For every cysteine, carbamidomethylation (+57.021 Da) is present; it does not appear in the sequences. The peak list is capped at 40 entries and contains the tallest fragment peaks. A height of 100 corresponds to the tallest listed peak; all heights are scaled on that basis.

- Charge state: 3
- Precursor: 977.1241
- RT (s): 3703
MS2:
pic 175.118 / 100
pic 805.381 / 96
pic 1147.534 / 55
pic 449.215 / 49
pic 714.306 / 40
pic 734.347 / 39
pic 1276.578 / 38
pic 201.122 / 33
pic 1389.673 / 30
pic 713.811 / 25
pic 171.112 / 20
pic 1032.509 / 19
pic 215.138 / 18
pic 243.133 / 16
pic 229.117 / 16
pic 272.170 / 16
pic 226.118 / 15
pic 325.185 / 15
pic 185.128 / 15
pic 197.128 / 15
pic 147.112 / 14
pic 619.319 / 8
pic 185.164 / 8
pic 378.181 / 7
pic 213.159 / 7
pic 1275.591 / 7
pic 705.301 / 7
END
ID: TPGAVNACHLSCSALLQ(+0.98)DNIADAVACAK at M+1 60%; TPGAVN(+0.98)ACHLSCSALLQ(+0.98)DNIADAVACAK 20%
A deamidated peptide is hard to tell from a heavier isotope of the unmodified one.
Precursor neutral mass: 2928.350 Da (M+1 peak)
Fragment ions (first sequence): 147.112 is y1; 378.181 is y3; 449.215 is y4; 619.319 is y6; 734.347 is y7; 805.381 is y8; 1032.509 is y10; 1147.534 is y11; 1276.578 is y12; 1389.673 is y13; 713.811 is b14^2; 201.122 is y2-NH3; 705.301 is b14-NH3^2; 171.112 is a2; 185.128 is internal AL; 215.138 is internal LQ(+0.98)-CO; 226.118 is internal PGA; 243.133 is internal LQ(+0.98); 325.185 is internal PGAV; 714.306 is b14^2 isotope

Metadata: The sample derives from Homo sapiens. Sample conditions: material: dental calculus (ancient). Digest: trypsin. Instrument used: Q Exactive HF.